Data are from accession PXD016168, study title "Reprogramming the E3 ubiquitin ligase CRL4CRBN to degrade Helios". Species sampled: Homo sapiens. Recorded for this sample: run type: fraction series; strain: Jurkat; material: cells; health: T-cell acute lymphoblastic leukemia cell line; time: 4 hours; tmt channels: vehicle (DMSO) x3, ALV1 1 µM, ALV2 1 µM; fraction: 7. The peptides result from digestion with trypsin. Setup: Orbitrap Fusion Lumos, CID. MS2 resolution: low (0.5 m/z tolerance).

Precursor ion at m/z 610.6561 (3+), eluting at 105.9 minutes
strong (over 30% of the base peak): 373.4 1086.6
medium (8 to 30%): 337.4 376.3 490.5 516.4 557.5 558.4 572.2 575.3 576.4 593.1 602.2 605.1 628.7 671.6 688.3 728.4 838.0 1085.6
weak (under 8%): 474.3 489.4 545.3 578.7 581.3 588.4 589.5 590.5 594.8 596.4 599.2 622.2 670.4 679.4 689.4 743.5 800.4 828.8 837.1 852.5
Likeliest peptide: [+229.1629]-RFPDFSYITQNGR
Confidence: 99%
Runners-up: none close
Mods: a TMT 6/10/11-plex tag on the N-terminus | Molecular formula: C80[13C]4H125N22[15N]O23 | Monoisotopic mass: 1828.9423 Da | Precursor error: +2.3 ppm | Share of listed intensity explained: 49% | Protein: Integrator complex subunit 11 (INTS11, Q5TA45) | Taxon: Homo sapiens | Observed mass: 1828.946 Da
Peaks accounted for:
| m/z | ion |
|---|---|
| 373.4 | b(4)(2+) |
| 575.3 | y(5) |
| 572.2 | b(7)(2+) |
| 1085.6 | y(9) |
| 628.7 | b(8)(2+) |
| 490.5 | b(6)(2+) |
| 576.4 | y(5) isotope |
| 728.4 | b(4)-NH3 |
| 688.3 | y(6) |
| 516.4 | b(2)-NH3 |
| 828.8 | b(12)(2+) |
| 474.3 | y(4) |